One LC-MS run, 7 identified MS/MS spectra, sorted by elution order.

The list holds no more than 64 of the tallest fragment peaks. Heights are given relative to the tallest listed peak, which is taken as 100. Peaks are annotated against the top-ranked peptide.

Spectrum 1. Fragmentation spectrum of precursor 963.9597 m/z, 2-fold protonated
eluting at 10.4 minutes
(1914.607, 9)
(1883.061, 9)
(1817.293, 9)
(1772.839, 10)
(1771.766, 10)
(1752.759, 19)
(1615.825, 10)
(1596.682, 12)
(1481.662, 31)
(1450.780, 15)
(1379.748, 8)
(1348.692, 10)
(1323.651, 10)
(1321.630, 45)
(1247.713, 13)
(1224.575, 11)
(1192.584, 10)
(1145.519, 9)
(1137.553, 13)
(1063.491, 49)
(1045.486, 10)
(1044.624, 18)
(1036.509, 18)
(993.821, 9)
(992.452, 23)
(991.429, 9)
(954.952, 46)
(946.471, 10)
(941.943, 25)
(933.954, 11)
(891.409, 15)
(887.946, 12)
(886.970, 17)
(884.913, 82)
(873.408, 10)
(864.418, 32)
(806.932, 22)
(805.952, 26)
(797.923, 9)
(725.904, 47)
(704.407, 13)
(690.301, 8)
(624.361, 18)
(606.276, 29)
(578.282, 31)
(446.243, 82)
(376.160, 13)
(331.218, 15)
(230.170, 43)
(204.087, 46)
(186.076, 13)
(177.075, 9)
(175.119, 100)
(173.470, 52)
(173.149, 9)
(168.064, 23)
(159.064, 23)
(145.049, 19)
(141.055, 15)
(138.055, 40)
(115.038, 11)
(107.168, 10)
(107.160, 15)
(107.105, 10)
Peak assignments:
| m/z | ion |
|---|---|
| 175.12 | y1 |
| 230.17 | whole tag |
| 331.22 | b1 |
| 376.16 | y2-NH3 |
| 446.24 | b2 |
| 578.28 | a3 |
| 606.28 | b3 |
| 864.42 | y7 |
| 873.41 | b6-H2O |
| 891.41 | b6 |
| 954.95 | prec-H2O++ |
| 992.45 | b7 |
| 1036.51 | y9 |
| 1045.49 | b8-H2O |
| 1063.49 | b8 |
| 1137.55 | y10 |
| 1224.58 | y11 |
| 1321.63 | y12 |
| 1481.66 | y13 |
| 1596.68 | y14 |
Candidate: [TMT6plex]-TDC[Carbamidomethyl]PSTTAPSSTVW[Dioxidation]R
Posterior probability: 90%
Runners-up: none
Modifications: a TMT 6/10/11-plex tag on the N-terminus, carbamidomethylation on C3 and dioxidation on W14
Calculated mass: 1925.8992 Da
Error: +2.9 ppm
Order not shown by the fragments: P9-W14

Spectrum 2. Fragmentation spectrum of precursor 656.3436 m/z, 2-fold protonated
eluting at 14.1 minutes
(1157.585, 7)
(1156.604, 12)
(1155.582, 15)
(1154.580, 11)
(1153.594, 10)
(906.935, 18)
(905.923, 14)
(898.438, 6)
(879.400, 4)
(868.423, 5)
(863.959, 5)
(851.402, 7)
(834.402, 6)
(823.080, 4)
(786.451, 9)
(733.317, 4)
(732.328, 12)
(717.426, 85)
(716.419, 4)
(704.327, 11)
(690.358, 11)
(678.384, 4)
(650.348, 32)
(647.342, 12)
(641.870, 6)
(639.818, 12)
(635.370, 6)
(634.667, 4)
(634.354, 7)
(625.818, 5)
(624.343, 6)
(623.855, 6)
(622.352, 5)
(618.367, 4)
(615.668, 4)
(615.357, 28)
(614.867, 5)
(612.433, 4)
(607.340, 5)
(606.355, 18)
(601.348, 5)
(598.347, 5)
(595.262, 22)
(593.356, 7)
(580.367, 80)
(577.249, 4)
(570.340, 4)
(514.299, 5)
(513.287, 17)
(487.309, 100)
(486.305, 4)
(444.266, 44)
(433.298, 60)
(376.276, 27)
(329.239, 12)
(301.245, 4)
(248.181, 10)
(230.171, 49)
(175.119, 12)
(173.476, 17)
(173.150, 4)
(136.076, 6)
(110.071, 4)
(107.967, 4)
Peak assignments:
| m/z | ion |
|---|---|
| 110.07 | Imm-H |
| 230.17 | whole tag |
| 301.25 | a1 |
| 329.24 | b1 |
| 376.28 | y1 |
| 433.30 | y2 |
| 444.27 | b2 |
| 577.25 | b3-H2O |
| 580.37 | y3 |
| 595.26 | b3 |
| 647.34 | prec-H2O++ |
| 717.43 | y4 |
| 851.40 | y5-NH3 |
| 868.42 | y5 |
Candidate: [TMT6plex]-VDC[Trioxidation]HFGK[TMT6plex]
Posterior probability: 90%
Runners-up: none
Modifications: a TMT 6/10/11-plex tag on the N-terminus, trioxidation on C3 and a TMT 6/10/11-plex tag on K7
Calculated mass: 1310.6695 Da
Error: +2.4 ppm
Order not shown by the fragments: none

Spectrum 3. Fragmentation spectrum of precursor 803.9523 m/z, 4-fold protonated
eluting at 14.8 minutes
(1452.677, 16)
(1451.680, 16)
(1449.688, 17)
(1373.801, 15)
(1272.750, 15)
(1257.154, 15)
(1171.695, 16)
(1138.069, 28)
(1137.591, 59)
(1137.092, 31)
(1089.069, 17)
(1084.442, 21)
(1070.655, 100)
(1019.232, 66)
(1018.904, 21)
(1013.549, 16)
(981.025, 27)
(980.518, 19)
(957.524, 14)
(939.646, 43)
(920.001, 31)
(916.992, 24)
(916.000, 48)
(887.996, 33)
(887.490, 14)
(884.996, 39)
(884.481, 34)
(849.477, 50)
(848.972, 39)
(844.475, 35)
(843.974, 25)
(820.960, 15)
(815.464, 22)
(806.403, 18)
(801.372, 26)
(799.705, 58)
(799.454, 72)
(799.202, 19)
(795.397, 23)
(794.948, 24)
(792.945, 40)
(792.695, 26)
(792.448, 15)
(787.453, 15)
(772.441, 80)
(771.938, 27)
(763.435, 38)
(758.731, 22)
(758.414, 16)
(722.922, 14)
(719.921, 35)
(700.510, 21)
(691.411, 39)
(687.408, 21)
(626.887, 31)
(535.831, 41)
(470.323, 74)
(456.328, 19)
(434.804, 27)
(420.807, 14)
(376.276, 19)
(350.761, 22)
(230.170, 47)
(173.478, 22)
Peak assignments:
| m/z | ion |
|---|---|
| 230.17 | whole tag |
| 350.76 | b2++ |
| 434.80 | b4++ |
| 470.32 | b5++ |
| 535.83 | y8++ |
| 626.89 | b8++ |
| 687.41 | y11++ |
| 691.41 | b9++ |
| 700.51 | b2 |
| 719.92 | b10++ |
| 722.92 | y12++ |
| 763.44 | b11++ |
| 799.20 | prec-H2O++++ |
| 799.45 | prec-NH3++++ |
| 799.71 | prec-NH3++++ isotope |
| 815.46 | y15++ |
| 843.97 | y16++ |
| 844.48 | y16++ isotope |
| 848.97 | b14++ |
| 849.48 | b14++ isotope |
| 884.48 | b15++ |
| 887.49 | y17++ |
| 888.00 | y17++ isotope |
| 916.00 | y18++ |
| 920.00 | b16++ |
| 939.65 | b5 |
| 980.52 | y19++ |
| 981.03 | y19++ isotope |
| 1070.66 | y8 |
| 1137.09 | y22++ |
| 1137.59 | y22++ isotope |
| 1171.70 | y9 |
| 1272.75 | y10 |
| 1373.80 | y11 |
Candidate: [TMT6plex]-IK[TMT6plex]PAAPSEEGSGGGAATTTPTAAK[TMT6plex]PTR as its M+1 isotope
Posterior probability: 99%
Runners-up: none
Modifications: a TMT 6/10/11-plex tag on the N-terminus, a TMT 6/10/11-plex tag on K2 and a TMT 6/10/11-plex tag on K24
Calculated mass: 3210.7817 Da
Order not shown by the fragments: I1-K2, P3-A4, P6-E8, P20-R27

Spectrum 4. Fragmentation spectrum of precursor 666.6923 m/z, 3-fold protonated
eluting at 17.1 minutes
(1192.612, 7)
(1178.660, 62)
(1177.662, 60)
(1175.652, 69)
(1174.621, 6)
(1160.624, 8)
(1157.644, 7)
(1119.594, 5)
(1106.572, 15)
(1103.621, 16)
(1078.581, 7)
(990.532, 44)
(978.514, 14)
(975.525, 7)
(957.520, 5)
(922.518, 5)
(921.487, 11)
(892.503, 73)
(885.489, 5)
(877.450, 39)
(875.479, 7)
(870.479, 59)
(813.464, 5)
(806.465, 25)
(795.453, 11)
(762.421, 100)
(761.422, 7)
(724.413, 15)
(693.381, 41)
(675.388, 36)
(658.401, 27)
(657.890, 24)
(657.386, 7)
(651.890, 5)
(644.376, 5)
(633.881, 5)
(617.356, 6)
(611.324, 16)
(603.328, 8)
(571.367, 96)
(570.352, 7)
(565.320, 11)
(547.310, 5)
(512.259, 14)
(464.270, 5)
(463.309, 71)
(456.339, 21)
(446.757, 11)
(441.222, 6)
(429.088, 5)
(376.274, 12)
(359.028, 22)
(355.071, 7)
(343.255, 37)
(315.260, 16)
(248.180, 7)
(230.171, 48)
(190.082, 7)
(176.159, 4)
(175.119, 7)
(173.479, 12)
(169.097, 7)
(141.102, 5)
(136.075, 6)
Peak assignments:
| m/z | ion |
|---|---|
| 136.08 | Imm-Y |
| 175.12 | y1 |
| 230.17 | whole tag |
| 441.22 | y3 |
| 446.76 | y8++ |
| 464.27 | b2 |
| 512.26 | y4 |
| 547.31 | b3-H2O |
| 565.32 | b3 |
| 611.32 | y5 |
| 693.38 | b4 |
| 724.41 | y6 |
| 795.45 | y7 |
| 806.47 | b5 |
| 875.48 | y8-NH3 |
| 892.50 | y8 |
| 921.49 | b6 |
| 978.51 | b7 |
| 1078.58 | a8 |
| 1106.57 | b8 |
| 1192.61 | y11 |
Candidate: [TMT6plex]-YATQLN[Deamidated]GQPALVAHER
Posterior probability: 95%
Runners-up: none
Modifications: a TMT 6/10/11-plex tag on the N-terminus and deamidation on N6
Calculated mass: 1997.0533 Da
Error: +0.9 ppm
Order not shown by the fragments: Y1-A2, H14-E15

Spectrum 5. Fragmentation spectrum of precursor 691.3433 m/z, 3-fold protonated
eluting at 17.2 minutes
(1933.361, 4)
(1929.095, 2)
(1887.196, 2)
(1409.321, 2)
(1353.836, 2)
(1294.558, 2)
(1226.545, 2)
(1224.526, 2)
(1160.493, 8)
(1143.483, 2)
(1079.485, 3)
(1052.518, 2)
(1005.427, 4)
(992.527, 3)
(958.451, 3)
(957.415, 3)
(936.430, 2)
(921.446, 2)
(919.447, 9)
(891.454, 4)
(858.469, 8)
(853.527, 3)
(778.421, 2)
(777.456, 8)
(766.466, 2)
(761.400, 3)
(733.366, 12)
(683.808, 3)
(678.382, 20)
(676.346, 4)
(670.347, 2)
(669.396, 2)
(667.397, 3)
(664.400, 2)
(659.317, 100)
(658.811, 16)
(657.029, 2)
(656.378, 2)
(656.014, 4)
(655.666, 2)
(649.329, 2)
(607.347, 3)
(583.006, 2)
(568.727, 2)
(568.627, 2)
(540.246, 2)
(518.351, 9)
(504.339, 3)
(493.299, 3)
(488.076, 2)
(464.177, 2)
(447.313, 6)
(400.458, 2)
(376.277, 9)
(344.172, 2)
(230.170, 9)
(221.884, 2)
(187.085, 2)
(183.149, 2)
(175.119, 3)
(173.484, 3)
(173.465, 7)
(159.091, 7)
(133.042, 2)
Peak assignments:
| m/z | ion |
|---|---|
| 133.04 | Imm-C(cam) |
| 159.09 | Imm-W |
| 230.17 | whole tag |
| 376.28 | y1 |
| 447.31 | y2 |
| 518.35 | y3 |
| 676.35 | b6 |
| 678.38 | y4 |
| 733.37 | b7 |
| 777.46 | y5 |
| 891.45 | a8 |
| 919.45 | b8 |
| 1079.49 | b9 |
| 1294.56 | b11 |
Candidate: [TMT6plex]-SAGSSGGWC[Carbamidomethyl]SQVC[Carbamidomethyl]AAK[TMT6plex] as its M+1 isotope
Posterior probability: 99%
Runners-up: none
Modifications: a TMT 6/10/11-plex tag on the N-terminus, carbamidomethylation on C9, carbamidomethylation on C13 and a TMT 6/10/11-plex tag on K16
Calculated mass: 2070.0028 Da
Order not shown by the fragments: S1-G6, S10-Q11

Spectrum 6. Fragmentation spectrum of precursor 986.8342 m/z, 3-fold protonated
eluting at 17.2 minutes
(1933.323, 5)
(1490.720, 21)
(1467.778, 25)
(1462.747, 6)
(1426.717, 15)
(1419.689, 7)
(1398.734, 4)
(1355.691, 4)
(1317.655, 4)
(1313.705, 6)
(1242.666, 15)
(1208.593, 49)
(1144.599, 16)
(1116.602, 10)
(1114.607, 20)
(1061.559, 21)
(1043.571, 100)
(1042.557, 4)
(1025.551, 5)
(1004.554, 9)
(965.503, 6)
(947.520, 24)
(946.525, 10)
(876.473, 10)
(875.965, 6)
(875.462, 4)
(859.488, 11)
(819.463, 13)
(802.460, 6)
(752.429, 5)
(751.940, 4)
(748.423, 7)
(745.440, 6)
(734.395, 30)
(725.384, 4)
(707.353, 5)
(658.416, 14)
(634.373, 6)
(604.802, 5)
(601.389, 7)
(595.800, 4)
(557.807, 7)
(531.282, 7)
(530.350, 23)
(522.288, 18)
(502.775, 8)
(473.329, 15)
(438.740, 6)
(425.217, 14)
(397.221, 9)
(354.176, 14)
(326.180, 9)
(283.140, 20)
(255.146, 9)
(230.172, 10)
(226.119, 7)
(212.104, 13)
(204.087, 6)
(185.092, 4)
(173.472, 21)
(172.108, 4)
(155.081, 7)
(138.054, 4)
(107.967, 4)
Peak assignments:
| m/z | ion |
|---|---|
| 155.08 | int(PG) |
| 185.09 | int(PS) |
| 212.10 | int(PGG) |
| 226.12 | int(GAP) |
| 230.17 | whole tag |
| 283.14 | int(PGGA) |
| 354.18 | int(PGAGA) |
| 425.22 | int(PGAGAA) |
| 473.33 | y2 |
| 522.29 | y10++ |
| 530.35 | y3 |
| 557.81 | y11++ |
| 601.39 | y4 |
| 634.37 | b3 |
| 658.42 | y5 |
| 725.38 | y16-H2O++ |
| 734.40 | y16++ |
| 745.44 | y6 |
| 748.42 | b5 |
| 802.46 | y7 |
| 819.46 | b6 |
| 859.49 | y8 |
| 875.46 | y20++ |
| 875.97 | y20++ isotope |
| 876.47 | b7 |
| 946.53 | y9 |
| 947.52 | b8 |
| 1025.55 | y10-H2O |
| 1043.57 | y10 |
| 1061.56 | b10 |
| 1114.61 | y11 |
| 1144.60 | b11-CH4SO |
| 1208.59 | b11 |
| 1242.67 | y13 |
| 1313.71 | y14 |
| 1355.69 | b14-CH4SO |
| 1419.69 | b14 |
| 1467.78 | y16 |
| 1490.72 | b15 |
Candidate: [TMT6plex]-LYQGGAGAGGM[Oxidation]PGGAPGAGAAPSGGSGAGPK[TMT6plex] as its M+1 isotope
Posterior probability: 99%
Runners-up: none
Modifications: a TMT 6/10/11-plex tag on the N-terminus, oxidation on M11 and a TMT 6/10/11-plex tag on K31
Calculated mass: 2956.4867 Da
Order not shown by the fragments: L1-Q3, P12-G14, P16-G17, G19-A20, P30-K31

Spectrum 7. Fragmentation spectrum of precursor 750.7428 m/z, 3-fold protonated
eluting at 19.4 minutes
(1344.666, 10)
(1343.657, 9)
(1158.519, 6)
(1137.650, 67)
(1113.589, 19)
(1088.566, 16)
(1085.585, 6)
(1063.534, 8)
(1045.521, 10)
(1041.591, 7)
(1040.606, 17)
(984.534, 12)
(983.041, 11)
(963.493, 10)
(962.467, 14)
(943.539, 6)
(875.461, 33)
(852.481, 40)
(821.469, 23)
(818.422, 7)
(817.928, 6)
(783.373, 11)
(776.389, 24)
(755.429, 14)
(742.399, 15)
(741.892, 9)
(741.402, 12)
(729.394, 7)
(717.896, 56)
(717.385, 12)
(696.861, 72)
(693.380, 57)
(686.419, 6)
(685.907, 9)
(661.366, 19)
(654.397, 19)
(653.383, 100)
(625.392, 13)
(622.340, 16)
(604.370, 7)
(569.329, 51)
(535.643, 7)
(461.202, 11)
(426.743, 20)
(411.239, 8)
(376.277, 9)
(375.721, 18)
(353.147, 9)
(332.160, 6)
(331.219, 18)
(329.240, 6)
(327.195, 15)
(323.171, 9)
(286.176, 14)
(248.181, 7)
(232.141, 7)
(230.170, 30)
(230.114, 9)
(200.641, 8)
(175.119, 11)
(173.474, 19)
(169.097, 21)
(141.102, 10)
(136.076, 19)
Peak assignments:
| m/z | ion |
|---|---|
| 136.08 | Imm-Y |
| 230.17 | whole tag |
| 286.18 | y3 |
| 323.17 | int(PPQ) |
| 331.22 | b1 |
| 332.16 | int(PAY) |
| 461.20 | int(PAYE) |
| 569.33 | y9++ |
| 625.39 | a4 |
| 653.38 | b4 |
| 741.89 | y12-H2O++ |
| 742.40 | y12-NH3++ |
| 755.43 | int(PK[TMT6plex]GQD) |
| 821.47 | b6 |
| 852.48 | b12-H2O++ |
| 943.54 | y7 |
| 983.04 | b14++ |
| 984.53 | b7 |
| 1040.61 | y8 |
| 1085.59 | a8 |
| 1113.59 | b8 |
| 1137.65 | y9 |
Candidate: [TMT6plex]-TPPQPAYEPPK[TMT6plex]GQDPAV
Posterior probability: 99%
Runners-up: none
Modifications: a TMT 6/10/11-plex tag on the N-terminus and a TMT 6/10/11-plex tag on K11
Calculated mass: 2249.2098 Da
Error: -1.4 ppm
Order not shown by the fragments: P2-Q4, P5-A6, K11-D14, P15-V17

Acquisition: Sample origin: Chlamydomonas reinhardtii. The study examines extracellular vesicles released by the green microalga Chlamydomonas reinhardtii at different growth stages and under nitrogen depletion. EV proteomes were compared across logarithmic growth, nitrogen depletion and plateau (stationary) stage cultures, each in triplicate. Sample details: material: extracellular vesicles from culture medium. Digestion was done with trypsin. Which instrument and fragmentation? Orbitrap Fusion and HCD.